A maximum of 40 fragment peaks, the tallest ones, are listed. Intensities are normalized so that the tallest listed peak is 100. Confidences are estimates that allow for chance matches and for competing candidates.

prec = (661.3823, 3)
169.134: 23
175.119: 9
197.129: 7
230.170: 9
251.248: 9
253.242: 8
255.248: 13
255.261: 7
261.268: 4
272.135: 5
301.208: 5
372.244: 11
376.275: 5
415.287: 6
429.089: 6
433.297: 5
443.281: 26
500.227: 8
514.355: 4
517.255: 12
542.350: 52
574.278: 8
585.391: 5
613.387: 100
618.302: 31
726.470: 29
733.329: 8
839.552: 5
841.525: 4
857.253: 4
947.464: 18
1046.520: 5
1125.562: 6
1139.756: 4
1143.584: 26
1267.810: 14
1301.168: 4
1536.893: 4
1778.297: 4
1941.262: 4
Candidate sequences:
1. [TMT6plex]-AAAVAILPVTLDTPMNR (confidence 99%)
Formula: C85[13C]4H153N22[15N]O25S
Monoisotopic mass: 1981.1233 Da
Intensity explained: 79%
Backbone bonds with an ion: 13 of 16
Observed mass: 1981.125 Da
Cleavage: one end was not made by the enzyme
Order not shown by the fragments: T10-L11, P14-N16
Ion assignments:
175.12  y1+
517.26  y4+
618.30  y5+
733.33  y6+
947.46  y8+
1046.52  y9+
1143.58  y10+
301.21  b1+
372.24  b2+
443.28  b3+
542.35  b4+
613.39  b5+
726.47  b6+
839.55  b7+
272.14  y2-NH3+
500.23  y4-NH3+
1125.56  y10-H2O+
415.29  a3+
514.36  a4+
585.39  a5+
169.13  int(PV-CO)
197.13  int(PV)
230.17  whole tag

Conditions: The biological material was derived from Cyprinodon variegatus. Experimental condition: run type: fraction series; material: liver; sex: male; TMT mix: 5 ethinyl estradiol 100 ng/L pools and 5 solvent control (DMSO) pools; time: 7 days exposure. Digestion protease: trypsin. MS/MS acquired on LTQ Orbitrap Elite.